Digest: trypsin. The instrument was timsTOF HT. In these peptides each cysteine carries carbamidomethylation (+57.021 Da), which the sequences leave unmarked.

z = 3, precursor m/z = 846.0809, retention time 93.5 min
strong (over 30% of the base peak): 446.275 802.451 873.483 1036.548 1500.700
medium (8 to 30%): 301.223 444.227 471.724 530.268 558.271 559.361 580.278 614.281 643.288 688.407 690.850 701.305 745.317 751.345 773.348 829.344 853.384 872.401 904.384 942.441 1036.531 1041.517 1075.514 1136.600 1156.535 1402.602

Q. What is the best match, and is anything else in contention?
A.
  GILCGGPTDAVDMNVYANEIWLK - almost certain

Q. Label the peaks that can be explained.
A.
| m/z | ion |
|---|---|
| 444.227 | b4 |
| 446.275 | y3 |
| 558.271 | b6 |
| 559.361 | y4 |
| 688.407 | y5 |
| 690.850 | y11^2 |
| 802.451 | y6 |
| 853.384 | b9-18 |
| 873.483 | y7 |
| 942.441 | b10 |
| 1036.548 | y8 |
| 1041.517 | b11 |
| 1156.535 | b12 |
| 1500.700 | b15 |

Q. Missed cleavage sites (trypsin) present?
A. Count: 0.

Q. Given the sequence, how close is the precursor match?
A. m/z calculated: 846.0785. Resulting error: +2.8 ppm.

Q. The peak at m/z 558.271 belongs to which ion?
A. At m/z 558.271: b6, corresponding to the first 6 residues (GILCGG), charge 1+.